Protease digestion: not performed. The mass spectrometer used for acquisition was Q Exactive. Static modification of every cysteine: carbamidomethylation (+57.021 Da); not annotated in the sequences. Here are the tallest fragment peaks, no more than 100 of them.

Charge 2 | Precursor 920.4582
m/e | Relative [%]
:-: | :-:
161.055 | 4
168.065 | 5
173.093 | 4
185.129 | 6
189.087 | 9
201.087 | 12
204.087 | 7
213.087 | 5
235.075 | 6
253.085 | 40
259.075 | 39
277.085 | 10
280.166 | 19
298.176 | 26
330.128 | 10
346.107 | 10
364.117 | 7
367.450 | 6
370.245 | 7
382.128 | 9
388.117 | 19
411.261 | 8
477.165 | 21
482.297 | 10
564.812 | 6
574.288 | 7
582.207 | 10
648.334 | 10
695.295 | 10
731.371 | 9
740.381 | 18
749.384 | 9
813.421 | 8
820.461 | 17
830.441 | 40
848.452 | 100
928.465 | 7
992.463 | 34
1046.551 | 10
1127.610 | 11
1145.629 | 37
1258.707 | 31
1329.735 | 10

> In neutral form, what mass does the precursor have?
The calculation (m/z − 1.00728) × 2 returns 1838.902 Da.

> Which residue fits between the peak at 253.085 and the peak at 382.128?
For a gap of 129.043, the match is glutamate (E), with residue mass 129.043.

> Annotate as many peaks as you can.
253.09 [y2]; 382.13 [y3]; 582.21 [y5]; 695.30 [y6]; 992.46 [y9]; 370.25 [b3]; 648.33 [b5]; 749.38 [b6]; 848.45 [b7]; 1046.55 [b9]; 1145.63 [b10]; 1258.71 [b11]; 1329.74 [b12]; 189.09 [y2-CH4SO]; 235.08 [y2-H2O]; 364.12 [y3-H2O]; 928.47 [y9-CH4SO]; 731.37 [b6-H2O]; 830.44 [b7-H2O]; 1127.61 [b10-H2O]; 820.46 [a7]; 173.09 [internal AE-CO]; 185.13 [internal IA]; 201.09 [internal AE]; 259.08 [internal EM(ox)-H2O]; 277.09 [internal EM(ox)]; 280.17 [internal TVP-H2O]; 298.18 [internal TVP]; 330.13 [internal AEE]; 411.26 [internal PTVI]; 477.17 [internal AEEM(ox)]; 482.30 [internal PTVIA]

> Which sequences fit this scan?
1. KQIDYTVPTVIAEEM(ox)S	very strong, 99%